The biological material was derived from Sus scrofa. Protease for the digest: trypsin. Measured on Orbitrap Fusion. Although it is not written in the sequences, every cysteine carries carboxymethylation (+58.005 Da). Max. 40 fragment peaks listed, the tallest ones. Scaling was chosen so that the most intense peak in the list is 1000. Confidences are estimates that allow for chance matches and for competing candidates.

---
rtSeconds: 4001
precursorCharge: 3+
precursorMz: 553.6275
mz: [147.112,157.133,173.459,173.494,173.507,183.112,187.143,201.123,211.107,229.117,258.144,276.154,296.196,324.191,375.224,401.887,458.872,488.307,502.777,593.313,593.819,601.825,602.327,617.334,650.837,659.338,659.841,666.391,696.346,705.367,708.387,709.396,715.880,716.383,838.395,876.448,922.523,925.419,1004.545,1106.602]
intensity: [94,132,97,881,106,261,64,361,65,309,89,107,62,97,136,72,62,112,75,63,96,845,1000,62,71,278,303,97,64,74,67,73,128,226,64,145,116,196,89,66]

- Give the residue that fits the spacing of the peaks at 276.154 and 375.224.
  The interval measures 99.070 and matches valine (V), residue mass 99.068.

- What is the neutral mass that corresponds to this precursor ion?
  Subtract 1.00728 from the m/z and multiply the result by 3: 1657.861 Da.

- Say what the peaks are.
  y1 147.112; y2 276.154; y3 375.224; y4 488.307; y7 876.448; y8 1004.545; y8 2+ 502.777; y10 2+ 601.825; y11 2+ 659.338; y12 2+ 715.880; b2 229.117; y2-H2O 258.144; y10-NH3 2+ 593.313; b2-H2O 211.107; b3-H2O 324.191; a2 201.123; y10 2+ M+1 602.327; y11 2+ M+1 659.841

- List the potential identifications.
    EVIDPTKCNLLVEK (99%)

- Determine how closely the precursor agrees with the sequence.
  Against the calculated m/z of 553.6272, the error is +0.6 ppm.

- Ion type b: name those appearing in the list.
  b2.

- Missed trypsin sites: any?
  The enzyme failed to cut after K7, giving a count of 1.